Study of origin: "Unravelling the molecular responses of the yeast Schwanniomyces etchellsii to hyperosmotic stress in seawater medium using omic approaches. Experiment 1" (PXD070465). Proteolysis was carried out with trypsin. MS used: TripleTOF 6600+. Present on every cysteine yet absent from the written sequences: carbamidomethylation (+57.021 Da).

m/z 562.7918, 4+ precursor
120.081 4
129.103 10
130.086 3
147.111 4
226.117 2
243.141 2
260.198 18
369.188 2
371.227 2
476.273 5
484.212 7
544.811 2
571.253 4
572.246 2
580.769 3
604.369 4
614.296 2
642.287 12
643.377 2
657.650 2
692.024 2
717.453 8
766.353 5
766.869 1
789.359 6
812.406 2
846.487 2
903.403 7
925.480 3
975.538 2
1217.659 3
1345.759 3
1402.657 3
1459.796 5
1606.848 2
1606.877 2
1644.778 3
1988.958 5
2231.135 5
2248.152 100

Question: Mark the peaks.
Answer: p = 2248.15; y2 = 260.20; b6 = 642.29; y1-H2O = 129.10; y6 = 717.45; b8 = 903.40; b4 = 484.21; b7 = 789.36; b17 = 1988.96; y4 = 476.27; y12 = 1459.80; b13²⁺ = 766.35; y5 = 604.37; imm F = 120.08; y1 = 147.11; b5 = 571.25; b12 = 1402.66; b10²⁺ = 580.77; b14 = 1644.78; y10 = 1217.66; y11 = 1345.76; y1-NH3 = 130.09; y7 = 846.49; y9²⁺ = 544.81; y13 = 1606.88; y8 = 975.54; b10-NH3²⁺ = 572.25; y3-H2O = 371.23; b3 = 369.19

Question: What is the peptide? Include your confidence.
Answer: RPDDSAFNKEIEELKSEIK (confidence 0.99)